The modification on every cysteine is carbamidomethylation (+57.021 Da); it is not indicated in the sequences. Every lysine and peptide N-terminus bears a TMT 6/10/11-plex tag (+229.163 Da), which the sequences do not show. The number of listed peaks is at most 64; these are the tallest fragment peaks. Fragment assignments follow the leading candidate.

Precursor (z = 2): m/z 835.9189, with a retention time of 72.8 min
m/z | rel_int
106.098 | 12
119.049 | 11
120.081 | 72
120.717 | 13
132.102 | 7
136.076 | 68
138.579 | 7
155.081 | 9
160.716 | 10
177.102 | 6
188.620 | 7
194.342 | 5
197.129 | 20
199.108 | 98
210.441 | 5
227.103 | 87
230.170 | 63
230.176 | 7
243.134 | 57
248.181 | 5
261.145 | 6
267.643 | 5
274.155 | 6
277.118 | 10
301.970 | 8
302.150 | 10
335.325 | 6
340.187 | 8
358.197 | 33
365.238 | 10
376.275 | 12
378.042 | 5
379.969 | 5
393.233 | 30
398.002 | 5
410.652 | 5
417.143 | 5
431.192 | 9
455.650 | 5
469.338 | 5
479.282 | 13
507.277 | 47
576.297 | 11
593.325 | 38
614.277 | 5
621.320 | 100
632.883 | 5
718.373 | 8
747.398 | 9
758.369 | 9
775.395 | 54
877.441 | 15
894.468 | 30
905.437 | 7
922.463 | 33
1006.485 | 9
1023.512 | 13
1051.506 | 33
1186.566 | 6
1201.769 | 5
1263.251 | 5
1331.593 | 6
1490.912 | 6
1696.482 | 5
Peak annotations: {"132.102": "y1 +L", "261.145": "y2 +E", "358.197": "y3 +P", "393.233": "b1 +Y", "507.277": "b2 +N", "621.320": "b3 +N", "718.373": "b4 +P", "775.395": "b5 +G", "922.463": "b6 +F", "1051.506": "b7 +E", "243.134": "y2-H2O", "340.187": "y3-H2O", "758.369": "b5-NH3", "905.437": "b6-NH3", "365.238": "a1", "479.282": "a2", "593.325": "a3", "747.398": "a5", "894.468": "a6", "1023.512": "a7", "155.081": "int. PG", "197.129": "int. VP", "199.108": "int. PE-CO", "227.103": "int. PE", "277.118": "int. FE", "302.150": "int. PGF", "431.192": "int. PGFE", "120.081": "F immonium", "136.076": "Y immonium", "230.170": "whole tag"}
Assignment: YNNPGFEYVPEL - very high
Precursor error: +2.5 ppm
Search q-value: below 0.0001
Order taken from the database: Y8-V9

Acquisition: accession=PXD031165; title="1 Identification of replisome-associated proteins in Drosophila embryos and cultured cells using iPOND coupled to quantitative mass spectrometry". Organism: Drosophila melanogaster. The sample: material: whole embryos; time: 3-5 h after egg laying (post-MZT); extract: iPOND streptavidin pull-down of EdU-labelled nascent chromatin; multiplexed conditions: EdU pulse and thymidine chase replicates. Enzyme: trypsin. Fragmentation mode: HCD.